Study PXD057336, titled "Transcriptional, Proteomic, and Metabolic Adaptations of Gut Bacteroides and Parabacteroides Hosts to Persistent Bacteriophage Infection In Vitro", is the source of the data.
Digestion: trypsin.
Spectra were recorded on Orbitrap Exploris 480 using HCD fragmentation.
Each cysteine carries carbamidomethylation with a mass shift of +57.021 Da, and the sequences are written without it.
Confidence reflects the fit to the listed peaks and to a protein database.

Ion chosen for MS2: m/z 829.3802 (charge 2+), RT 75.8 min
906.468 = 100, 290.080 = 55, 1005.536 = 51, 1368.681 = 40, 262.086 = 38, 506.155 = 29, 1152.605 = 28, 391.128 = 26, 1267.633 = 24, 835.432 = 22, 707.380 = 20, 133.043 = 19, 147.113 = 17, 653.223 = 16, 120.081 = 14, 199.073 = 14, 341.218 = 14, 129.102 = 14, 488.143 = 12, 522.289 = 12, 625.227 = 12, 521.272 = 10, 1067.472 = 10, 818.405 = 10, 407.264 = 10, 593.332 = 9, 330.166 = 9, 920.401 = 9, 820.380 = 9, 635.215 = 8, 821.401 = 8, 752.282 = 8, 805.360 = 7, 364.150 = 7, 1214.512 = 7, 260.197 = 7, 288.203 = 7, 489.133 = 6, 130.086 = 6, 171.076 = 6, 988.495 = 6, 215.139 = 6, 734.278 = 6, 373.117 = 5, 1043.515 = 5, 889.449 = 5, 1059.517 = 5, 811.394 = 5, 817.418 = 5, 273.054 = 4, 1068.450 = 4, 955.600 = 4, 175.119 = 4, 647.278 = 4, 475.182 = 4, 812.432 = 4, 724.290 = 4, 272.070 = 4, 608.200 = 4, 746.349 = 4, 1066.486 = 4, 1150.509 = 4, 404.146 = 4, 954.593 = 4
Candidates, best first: {"CETDFVAQNADFIK": "99%"}
PTMs: only the fixed ones
Precursor error: +0.3 ppm
Bonds covered: 11 of 13
Protein match: Elongation factor Ts (tsf, A0A412XYZ8)
Residues: 77-90
Species: Bacteroides intestinalis
Neutral mass: 1656.746 Da
Stretches of unproven order: C1-E2, Q8-N9
Annotated peaks: 147.113 = y1, 260.197 = y2, 407.264 = y3, 522.289 = y4, 593.332 = y5, 835.432 = y7, 906.468 = y8, 1005.536 = y9, 1152.605 = y10, 1267.633 = y11, 1368.681 = y12, 290.080 = b2, 391.128 = b3, 506.155 = b4, 653.223 = b5, 129.102 = y1-H2O, 130.086 = y1-NH3, 817.418 = y7-H2O, 818.405 = y7-NH3, 889.449 = y8-NH3, 272.070 = b2-H2O, 373.117 = b3-H2O, 488.143 = b4-H2O, 635.215 = b5-H2O, 734.278 = b6-H2O, 133.043 = a1, 262.086 = a2, 625.227 = a5, 820.380 = p-H2O(2+), 364.150 = internal-TDF, 120.081 = imm. F